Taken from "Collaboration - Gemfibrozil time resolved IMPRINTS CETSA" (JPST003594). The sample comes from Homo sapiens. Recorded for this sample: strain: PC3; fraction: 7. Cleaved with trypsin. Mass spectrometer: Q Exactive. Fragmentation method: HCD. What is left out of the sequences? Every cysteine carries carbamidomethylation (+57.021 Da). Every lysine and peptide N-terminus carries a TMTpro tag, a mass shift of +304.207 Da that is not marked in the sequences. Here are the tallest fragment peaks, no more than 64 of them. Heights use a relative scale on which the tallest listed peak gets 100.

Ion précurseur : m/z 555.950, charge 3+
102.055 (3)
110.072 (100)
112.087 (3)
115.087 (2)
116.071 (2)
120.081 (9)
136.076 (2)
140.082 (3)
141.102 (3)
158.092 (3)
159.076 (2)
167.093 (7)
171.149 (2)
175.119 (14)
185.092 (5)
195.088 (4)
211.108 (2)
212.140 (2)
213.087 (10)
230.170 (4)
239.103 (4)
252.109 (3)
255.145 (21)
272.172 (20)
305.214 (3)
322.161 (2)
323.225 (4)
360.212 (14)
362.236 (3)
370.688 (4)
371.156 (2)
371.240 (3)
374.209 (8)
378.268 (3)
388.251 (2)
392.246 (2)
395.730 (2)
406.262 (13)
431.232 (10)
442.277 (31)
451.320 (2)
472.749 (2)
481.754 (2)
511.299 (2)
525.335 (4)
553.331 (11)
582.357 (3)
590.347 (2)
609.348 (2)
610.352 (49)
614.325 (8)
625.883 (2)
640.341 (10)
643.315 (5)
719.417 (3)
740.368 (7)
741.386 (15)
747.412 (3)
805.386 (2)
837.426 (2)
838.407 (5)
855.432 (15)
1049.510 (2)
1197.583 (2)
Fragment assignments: 175.12 y1 | 272.17 y2 | 371.24 y3 | 442.28 y4 | 805.39 y7 | 406.26 b1 | 553.33 b2 | 610.35 b3 | 747.41 b4 | 374.21 b4^2 | 431.23 b5^2 | 481.75 b6^2 | 158.09 y1-NH3 | 255.15 y2-NH3 | 640.34 y6-CH4SO | 741.39 y7-CH4SO | 855.43 y8-CH4SO | 1049.51 y10-CH4SO | 472.75 b6-H2O^2 | 378.27 a1 | 525.34 a2 | 582.36 a3 | 719.42 a4 | 167.09 GH-CO internal | 195.09 GH internal | 252.11 HN internal | 110.07 H immonium | 112.09 R-NH3 immonium | 120.08 F immonium | 305.21 cleaved tag
Top hit: TFGHNTM[Oxidation]DAVPR, very high, 99%
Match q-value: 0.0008 | Protein's organism: Homo sapiens